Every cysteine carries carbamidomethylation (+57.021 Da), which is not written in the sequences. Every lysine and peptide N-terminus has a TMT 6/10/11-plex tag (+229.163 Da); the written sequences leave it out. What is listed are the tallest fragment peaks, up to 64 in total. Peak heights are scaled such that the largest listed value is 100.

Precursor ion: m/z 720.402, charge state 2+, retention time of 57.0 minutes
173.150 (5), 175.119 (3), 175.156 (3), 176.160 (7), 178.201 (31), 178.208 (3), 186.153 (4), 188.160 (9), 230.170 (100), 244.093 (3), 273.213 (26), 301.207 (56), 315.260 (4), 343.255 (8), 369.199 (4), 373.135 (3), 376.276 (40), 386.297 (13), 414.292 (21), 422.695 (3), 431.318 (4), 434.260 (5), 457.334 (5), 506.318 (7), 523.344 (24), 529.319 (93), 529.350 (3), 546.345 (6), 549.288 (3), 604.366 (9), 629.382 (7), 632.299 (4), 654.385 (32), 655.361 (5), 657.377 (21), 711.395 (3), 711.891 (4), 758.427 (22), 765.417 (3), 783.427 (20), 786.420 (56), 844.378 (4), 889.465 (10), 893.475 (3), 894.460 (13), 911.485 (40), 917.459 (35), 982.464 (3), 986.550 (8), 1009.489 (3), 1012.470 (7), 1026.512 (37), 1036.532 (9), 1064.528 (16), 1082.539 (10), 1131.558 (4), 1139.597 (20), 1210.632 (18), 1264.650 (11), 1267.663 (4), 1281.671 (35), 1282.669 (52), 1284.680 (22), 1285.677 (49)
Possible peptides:
1. AIDQEMFK [99%]
Elemental formula: C59[13C]8H108N12[15N]2O18S | Explained intensity: 68% | Backbone bonds with an ion: 7 of 7 | Species: Mus musculus | Measured neutral mass: 1438.789 Da | Order not fixed by the main ion series: none
Ions assigned: y1 = 376.276 | y2 = 523.344 | y3 = 654.385 | y4 = 783.427 | y5 = 911.485 | y6 = 1026.512 | y7 = 1139.597 | b1 = 301.207 | b2 = 414.292 | b3 = 529.319 | b4 = 657.377 | b5 = 786.420 | b6 = 917.459 | b7 = 1064.528 | y2-NH3 = 506.318 | y4-H2O = 765.417 | y5-H2O = 893.475 | y5-NH3 = 894.460 | y6-NH3 = 1009.489 | a1 = 273.213 | a2 = 386.297 | a4 = 629.382 | a5 = 758.427 | a6 = 889.465 | a7 = 1036.532 | parent-H2O++ = 711.395 | parent-NH3++ = 711.891 | DQ internal = 244.093 | DQE internal = 373.135 | intact tag = 230.170

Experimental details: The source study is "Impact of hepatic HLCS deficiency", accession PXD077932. Organism of origin: Mus musculus. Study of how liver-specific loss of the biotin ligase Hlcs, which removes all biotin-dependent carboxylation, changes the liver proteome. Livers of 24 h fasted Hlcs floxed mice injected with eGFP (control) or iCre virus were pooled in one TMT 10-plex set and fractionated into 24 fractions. Recorded for this sample: run type: fraction series; material: liver; genotype: Hlcs floxed; time: 24 h fasted; tmt mix: eGFP-injected control and iCre-injected Hlcs liver knockout; fraction: 3. The proteins underwent trypsin digestion. Instrument: Orbitrap Fusion Lumos, HCD.